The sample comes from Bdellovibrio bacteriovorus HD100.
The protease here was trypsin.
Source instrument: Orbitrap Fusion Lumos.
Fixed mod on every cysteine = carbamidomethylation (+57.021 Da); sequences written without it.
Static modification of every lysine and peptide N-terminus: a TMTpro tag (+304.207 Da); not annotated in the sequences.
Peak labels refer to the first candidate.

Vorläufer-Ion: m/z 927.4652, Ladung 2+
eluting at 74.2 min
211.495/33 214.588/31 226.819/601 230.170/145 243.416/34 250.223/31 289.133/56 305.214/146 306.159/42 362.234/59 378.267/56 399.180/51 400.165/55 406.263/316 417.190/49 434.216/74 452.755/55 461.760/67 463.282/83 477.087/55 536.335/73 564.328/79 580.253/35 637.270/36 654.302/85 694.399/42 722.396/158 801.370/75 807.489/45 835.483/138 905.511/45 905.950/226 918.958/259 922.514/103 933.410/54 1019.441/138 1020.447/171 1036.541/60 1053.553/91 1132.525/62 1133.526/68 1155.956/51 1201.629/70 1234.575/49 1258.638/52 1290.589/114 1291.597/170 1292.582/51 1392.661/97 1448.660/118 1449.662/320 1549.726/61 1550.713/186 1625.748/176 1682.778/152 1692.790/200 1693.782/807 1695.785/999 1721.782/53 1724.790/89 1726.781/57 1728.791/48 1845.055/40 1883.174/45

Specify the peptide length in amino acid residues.
Its length is 14 residues.

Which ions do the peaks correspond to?
306.159 [y2 +MR], 434.216 [y3 +Q], 654.302 [y5 +GY], 801.370 [y6 +F], 1019.441 [y8 +SM], 1132.525 [y9 +I], 1290.589 [y11 +GT], 1448.660 [y13 +GT], 406.263 [b1 +T], 463.282 [b2 +G], 564.328 [b3 +T], 722.396 [b5 +GT], 835.483 [b6 +I], 922.514 [b7 +S], 1053.553 [b8 +M], 289.133 [y2-17], 417.190 [y3-17], 580.253 [y4-17], 637.270 [y5-17], 378.267 [a1], 536.335 [a3], 694.399 [a5], 807.489 [a6], 918.958 [precursor-17(2+)], 305.214 [whole tag], 1020.447 [y8 isotope], 1133.526 [y9 isotope], 1291.597 [y11 isotope]

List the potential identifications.
TGTGTISMFGYQMR
Certainty: secure

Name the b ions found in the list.
b1, b2, b3, b5, b6, b7 and b8.

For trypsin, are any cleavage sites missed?
It has none.